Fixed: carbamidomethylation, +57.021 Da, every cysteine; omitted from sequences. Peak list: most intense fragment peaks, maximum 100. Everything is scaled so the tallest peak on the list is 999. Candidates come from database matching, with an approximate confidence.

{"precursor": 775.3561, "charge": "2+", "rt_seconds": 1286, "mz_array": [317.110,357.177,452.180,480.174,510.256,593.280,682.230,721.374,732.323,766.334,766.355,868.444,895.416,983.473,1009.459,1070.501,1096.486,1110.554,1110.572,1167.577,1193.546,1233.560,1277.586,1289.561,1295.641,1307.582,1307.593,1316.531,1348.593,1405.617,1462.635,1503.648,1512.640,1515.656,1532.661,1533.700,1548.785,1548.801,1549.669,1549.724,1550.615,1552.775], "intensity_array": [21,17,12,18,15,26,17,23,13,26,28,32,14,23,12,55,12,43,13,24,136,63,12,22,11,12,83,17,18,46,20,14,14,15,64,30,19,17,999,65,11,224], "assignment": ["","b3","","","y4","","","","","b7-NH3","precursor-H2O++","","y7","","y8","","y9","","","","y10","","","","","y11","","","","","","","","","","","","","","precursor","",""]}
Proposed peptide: LENPSNQQEAEYK
Confidence in the match: highly likely
Chemical formula: C65H100N18O26 | Intensity explained: 14%
Probable co-eluting peptide: SGGDYSDFKTEESK (2+), giving 317.11 (b4); 480.17 (b5); 593.28 (y5); 682.23 (b7); 721.37 (y6); 868.44 (y7); 983.47 (y8); 1070.50 (y9); 1233.56 (y10); 1316.53 (b12); 1348.59 (y11); 1405.62 (y12); 1462.64 (y13)

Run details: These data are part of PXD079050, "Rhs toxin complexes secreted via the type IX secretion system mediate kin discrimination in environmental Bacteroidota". The biological material was derived from Chryseobacterium nematophagum. The sample: material: culture supernatant (secreted proteins); time: overnight culture; extract: TCA precipitation. The peptides result from digestion with trypsin. The mass spectrometer used for acquisition was timsTOF HT.